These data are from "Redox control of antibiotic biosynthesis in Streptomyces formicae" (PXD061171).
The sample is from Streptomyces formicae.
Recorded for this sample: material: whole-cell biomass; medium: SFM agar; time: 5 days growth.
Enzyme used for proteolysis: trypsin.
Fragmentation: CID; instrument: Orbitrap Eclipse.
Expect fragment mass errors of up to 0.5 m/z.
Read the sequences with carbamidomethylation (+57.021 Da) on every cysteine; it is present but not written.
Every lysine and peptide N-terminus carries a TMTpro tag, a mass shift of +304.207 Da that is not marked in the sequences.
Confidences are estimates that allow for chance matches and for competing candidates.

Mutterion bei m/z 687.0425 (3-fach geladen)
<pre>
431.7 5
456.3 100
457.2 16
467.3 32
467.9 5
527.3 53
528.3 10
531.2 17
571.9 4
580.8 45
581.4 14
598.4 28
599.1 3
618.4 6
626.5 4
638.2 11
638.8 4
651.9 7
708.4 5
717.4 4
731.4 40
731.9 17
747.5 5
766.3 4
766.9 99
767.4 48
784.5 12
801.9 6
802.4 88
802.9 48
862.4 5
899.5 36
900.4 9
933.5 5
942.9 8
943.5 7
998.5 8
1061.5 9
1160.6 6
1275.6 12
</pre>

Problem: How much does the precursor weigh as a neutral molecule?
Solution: Applying (m/z − 1.00728) × 3 yields 2058.106 Da.

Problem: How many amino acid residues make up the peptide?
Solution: 16 amino acid residues.

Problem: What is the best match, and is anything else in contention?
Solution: {"LTVEDAQVDWAAPALR": 0.99}

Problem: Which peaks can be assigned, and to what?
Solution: b5++ 431.7; y4 456.3; y4 isotope 457.2; b6++ 467.3; y5 527.3; y5 isotope 528.3; b7++ 531.2; b8-H2O++ 571.9; b8++ 580.8; y6 598.4; b3 618.4; b9++ 638.2; b10++ 731.4; b4 747.5; y7-H2O 766.3; b11++ 766.9; y7 784.5; b12++ 802.4; b5 862.4; y8 899.5; y8 isotope 900.4; b6 933.5; b15++ 942.9; y9 998.5; b7 1061.5; b8 1160.6; b9 1275.6

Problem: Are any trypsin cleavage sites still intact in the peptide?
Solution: Zero missed sites.

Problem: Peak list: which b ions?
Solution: b3, b4, b5, b6, b7, b8, b9, b10, b11, b12 and b15.